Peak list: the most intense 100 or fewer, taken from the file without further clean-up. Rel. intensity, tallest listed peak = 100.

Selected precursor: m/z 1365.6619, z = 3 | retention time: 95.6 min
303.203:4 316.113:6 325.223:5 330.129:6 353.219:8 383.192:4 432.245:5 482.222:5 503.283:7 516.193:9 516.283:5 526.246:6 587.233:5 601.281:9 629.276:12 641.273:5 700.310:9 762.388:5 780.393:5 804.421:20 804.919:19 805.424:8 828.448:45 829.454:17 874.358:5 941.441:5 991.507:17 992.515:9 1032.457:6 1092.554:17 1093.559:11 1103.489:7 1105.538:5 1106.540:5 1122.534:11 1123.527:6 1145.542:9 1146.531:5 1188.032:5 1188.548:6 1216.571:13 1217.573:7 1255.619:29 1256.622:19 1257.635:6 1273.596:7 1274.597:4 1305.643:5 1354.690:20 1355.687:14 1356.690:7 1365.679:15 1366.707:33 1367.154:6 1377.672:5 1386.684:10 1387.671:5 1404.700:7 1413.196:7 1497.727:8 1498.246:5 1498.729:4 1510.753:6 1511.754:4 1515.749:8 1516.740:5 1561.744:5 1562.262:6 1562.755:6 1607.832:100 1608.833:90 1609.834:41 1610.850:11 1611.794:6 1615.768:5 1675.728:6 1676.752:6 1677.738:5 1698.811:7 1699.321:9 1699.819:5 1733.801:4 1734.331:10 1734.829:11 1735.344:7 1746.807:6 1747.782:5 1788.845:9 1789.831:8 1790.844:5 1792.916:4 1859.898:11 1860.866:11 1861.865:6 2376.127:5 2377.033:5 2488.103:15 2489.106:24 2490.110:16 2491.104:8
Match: AEEEGIAC(+71.04)VEGIAGFAGHVNYDAIPGVVYTYPEVAEVGK [high, 90%]
PTMs: propionamide on C8; Chemical formula: C184H276N44O60S; Calculated monoisotopic mass: 4093.9619 Da; Explained intensity: 61%; Protein's organism: Ectocarpus siliculosus; Neutral mass: 4093.964 Da
Ions assigned: [(303.20, "y3"), (316.11, "internal-EEG"), (330.13, "b3"), (353.22, "internal-PGVV"), (432.25, "y4"), (503.28, "y5"), (516.19, "b5"), (516.28, "internal-PGVVY"), (526.25, "internal-PEVAE"), (601.28, "a6"), (629.28, "b6"), (700.31, "b7"), (804.42, "y15++"), (804.92, "y15++ 13C"), (805.42, "y15++ 13C2"), (828.45, "y8"), (829.45, "y8 13C"), (874.36, "b8"), (991.51, "y9"), (992.52, "y9 13C"), (1092.55, "y10"), (1093.56, "y10 13C"), (1188.03, "b23++"), (1255.62, "y11"), (1256.62, "y11 13C"), (1257.64, "y11 13C2"), (1354.69, "y12"), (1355.69, "y12 13C"), (1356.69, "y12 13C2"), (1510.75, "y14"), (1511.75, "y14 13C"), (1607.83, "y15"), (1608.83, "y15 13C"), (1609.83, "y15 13C2"), (1610.85, "y15 13C3"), (2488.10, "b24"), (2489.11, "b24 13C"), (2490.11, "b24 13C2"), (2491.10, "b24 13C3")]

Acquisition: The sample was taken from Ectocarpus siliculosus. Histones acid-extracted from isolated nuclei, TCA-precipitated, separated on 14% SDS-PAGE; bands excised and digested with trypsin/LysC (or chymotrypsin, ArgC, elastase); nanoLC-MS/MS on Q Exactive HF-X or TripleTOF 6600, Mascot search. Conditions of this sample: strain: Ec32; material: histones from isolated nuclei; extract: acid-extracted histones, SDS-PAGE gel band, protease digest. Proteolysis: trypsin. Spectra were acquired by HCD fragmentation; the instrument was Q Exactive HF-X.